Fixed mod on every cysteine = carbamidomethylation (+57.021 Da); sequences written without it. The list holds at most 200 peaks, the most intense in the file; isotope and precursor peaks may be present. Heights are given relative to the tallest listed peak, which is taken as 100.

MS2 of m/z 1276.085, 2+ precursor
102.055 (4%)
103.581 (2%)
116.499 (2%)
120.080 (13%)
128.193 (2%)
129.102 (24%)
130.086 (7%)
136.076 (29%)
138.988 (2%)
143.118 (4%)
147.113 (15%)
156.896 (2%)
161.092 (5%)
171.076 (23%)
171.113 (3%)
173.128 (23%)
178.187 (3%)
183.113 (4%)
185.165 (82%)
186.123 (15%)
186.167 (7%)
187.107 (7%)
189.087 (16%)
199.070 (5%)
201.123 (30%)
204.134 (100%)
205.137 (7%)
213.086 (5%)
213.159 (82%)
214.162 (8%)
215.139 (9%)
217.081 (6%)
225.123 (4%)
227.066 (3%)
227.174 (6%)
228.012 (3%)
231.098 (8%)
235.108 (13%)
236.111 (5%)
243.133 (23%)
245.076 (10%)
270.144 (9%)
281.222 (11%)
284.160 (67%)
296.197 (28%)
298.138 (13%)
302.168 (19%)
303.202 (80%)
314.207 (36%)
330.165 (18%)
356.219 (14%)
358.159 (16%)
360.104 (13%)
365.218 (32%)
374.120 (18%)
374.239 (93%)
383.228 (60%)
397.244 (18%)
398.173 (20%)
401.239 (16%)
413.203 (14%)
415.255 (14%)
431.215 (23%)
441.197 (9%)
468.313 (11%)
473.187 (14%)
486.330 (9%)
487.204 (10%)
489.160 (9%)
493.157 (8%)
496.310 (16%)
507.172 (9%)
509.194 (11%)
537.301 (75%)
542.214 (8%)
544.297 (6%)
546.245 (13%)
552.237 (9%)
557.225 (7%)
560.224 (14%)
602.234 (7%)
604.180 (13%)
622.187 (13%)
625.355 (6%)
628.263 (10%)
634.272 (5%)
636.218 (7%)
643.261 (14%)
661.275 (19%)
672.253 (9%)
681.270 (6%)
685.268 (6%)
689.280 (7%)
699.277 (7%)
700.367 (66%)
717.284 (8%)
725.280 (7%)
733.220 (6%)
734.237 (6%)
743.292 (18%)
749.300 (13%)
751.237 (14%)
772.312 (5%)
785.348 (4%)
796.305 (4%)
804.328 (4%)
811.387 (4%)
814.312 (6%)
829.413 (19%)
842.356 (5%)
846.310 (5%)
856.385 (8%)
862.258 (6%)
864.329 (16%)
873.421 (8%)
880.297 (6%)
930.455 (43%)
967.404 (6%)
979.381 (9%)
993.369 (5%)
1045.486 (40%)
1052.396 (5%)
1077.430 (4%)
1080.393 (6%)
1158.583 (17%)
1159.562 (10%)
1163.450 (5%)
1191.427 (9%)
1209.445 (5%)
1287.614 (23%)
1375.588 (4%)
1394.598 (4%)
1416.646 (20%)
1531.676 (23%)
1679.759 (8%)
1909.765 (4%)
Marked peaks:
y1 +K: 147.113
y2 +G: 204.134
y3 +V: 303.202
y4 +A: 374.239
y5 +Y: 537.301
y6 +Y: 700.367
y7 +E: 829.413
y8 +T: 930.455
y9 +D: 1045.486
y11 +EL: 1287.614
y12 +E: 1416.646
y13 +D: 1531.676
b2 +LV: 213.159
b3 +T: 314.207
b4 +S: 401.239
b8: 873.421
y1-H2O: 129.102
y1-NH3: 130.086
y2-H2O: 186.123
y2-NH3: 187.107
b3-H2O: 296.197
b4-H2O: 383.228
b5-H2O: 496.310
b6-H2O: 625.355
b12-H2O: 1375.588
a2: 185.165
int(AV-CO): 143.118
int(TS-CO): 161.092
int(TS-H2O): 171.076
int(AV): 171.113
int(VT-CO): 173.128
int(VT-H2O): 183.113
int(TS): 189.087
int(DT-H2O): 199.070
int(VT): 201.123
int(TE-H2O): 213.086
int(LE-CO): 215.139
int(DT): 217.081
int(LE-H2O): 225.123
int(ED-H2O): 227.066
int(TE): 231.098
int(YA): 235.108
int(LE): 243.133
int(ED): 245.076
int(TSL-H2O): 284.160
int(TSL): 302.168
int(SLE): 330.165
int(LED): 358.159
int(EDD): 360.104
int(DEE): 374.120
int(YYA): 398.173
int(TSLE): 431.215
int(LEDD): 473.187
int(DEEL): 487.204
int(DDFD): 493.157
int(EDDF): 507.172
int(TEYY): 557.225
E immonium: 102.055
F immonium: 120.080
Y immonium: 136.076
a2 isotope: 186.167
y2 isotope: 205.137
b2 isotope: 214.162
int(YA) isotope: 236.111
First choice: LVTSLEDDFDEELDTEYYAVGK, probability 0.99
Mods: none
Formula: C113H167N23O44
Monoisotopic mass: 2550.1537 Da
Share of listed intensity explained: 71%
Order taken from the database: L1-V2, L5-D8, E12-L13

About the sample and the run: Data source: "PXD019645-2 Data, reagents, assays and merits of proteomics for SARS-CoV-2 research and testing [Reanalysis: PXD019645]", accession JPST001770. The peptides result from digestion with trypsin. The instrument was Orbitrap Fusion Lumos.